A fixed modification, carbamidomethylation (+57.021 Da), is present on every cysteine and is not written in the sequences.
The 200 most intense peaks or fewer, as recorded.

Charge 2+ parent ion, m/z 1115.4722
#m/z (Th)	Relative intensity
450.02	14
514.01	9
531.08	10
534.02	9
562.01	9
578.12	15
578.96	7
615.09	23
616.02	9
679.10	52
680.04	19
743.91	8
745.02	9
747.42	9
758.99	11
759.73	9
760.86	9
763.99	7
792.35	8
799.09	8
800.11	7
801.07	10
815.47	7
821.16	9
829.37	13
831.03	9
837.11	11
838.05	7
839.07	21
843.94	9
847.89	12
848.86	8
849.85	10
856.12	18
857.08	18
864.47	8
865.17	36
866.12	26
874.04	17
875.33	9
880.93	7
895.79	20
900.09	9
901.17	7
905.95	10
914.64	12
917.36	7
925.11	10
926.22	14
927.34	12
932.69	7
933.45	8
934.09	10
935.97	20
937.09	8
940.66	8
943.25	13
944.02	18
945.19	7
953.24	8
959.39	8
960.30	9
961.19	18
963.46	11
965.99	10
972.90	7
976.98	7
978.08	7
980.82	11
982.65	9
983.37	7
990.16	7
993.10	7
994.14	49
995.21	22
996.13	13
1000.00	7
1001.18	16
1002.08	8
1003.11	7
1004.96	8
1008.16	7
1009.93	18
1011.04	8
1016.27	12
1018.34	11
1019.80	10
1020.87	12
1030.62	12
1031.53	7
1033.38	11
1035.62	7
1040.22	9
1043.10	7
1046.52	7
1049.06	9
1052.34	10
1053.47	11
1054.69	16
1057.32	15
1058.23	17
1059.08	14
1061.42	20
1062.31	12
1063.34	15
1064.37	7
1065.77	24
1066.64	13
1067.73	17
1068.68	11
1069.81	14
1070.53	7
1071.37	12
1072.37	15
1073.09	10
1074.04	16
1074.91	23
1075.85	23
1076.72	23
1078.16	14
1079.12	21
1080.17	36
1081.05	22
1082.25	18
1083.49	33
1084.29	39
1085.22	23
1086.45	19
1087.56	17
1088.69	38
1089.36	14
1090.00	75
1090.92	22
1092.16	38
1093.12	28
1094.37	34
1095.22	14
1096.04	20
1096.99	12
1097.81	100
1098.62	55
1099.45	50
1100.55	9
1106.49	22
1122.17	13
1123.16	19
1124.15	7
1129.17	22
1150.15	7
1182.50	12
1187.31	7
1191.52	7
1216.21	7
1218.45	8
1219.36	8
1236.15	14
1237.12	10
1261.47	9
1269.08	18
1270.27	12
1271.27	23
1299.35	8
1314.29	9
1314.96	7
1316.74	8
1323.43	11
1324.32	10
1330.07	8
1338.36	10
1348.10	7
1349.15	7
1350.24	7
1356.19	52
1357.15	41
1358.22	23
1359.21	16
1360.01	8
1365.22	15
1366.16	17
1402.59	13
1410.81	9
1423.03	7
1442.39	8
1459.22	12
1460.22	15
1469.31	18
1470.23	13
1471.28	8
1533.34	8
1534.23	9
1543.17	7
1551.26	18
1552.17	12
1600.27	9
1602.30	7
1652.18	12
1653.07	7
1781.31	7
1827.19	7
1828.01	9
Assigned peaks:
450.02,y3
578.12,y4
578.96,y4 M+1
615.09,b6-NH3
616.02,b6-NH3 M+1
679.10,y5
680.04,y5 M+1
760.86,b7
856.12,b8-H2O
865.17,y6
874.04,b8
943.25,b9-H2O
961.19,b9
994.14,y7
995.21,y7 M+1
1106.49,p-H2O^2
1122.17,y8
1236.15,b11
1237.12,b11 M+1
1356.19,y10
1357.15,y10 M+1
1365.22,b12
1469.31,y11
1470.23,y11 M+1
1533.34,b13-H2O
Best match: DDEGTNELSFQEWTQQM[+15.9949]R
Est. probability: 99%
PTMs: oxidation on M17
Molecular formula: C92H136N26O37S
Calculated monoisotopic mass: 2228.9280 Da
Precursor mass error: +0.8 ppm
Intensity explained: 18%
Cleavages seen: 9 of 17
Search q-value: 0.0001

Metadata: The protein sample was treated with trypsin for digestion. Precursors were fragmented using CID. Fragments were measured at unit resolution, so match them within 0.5 m/z.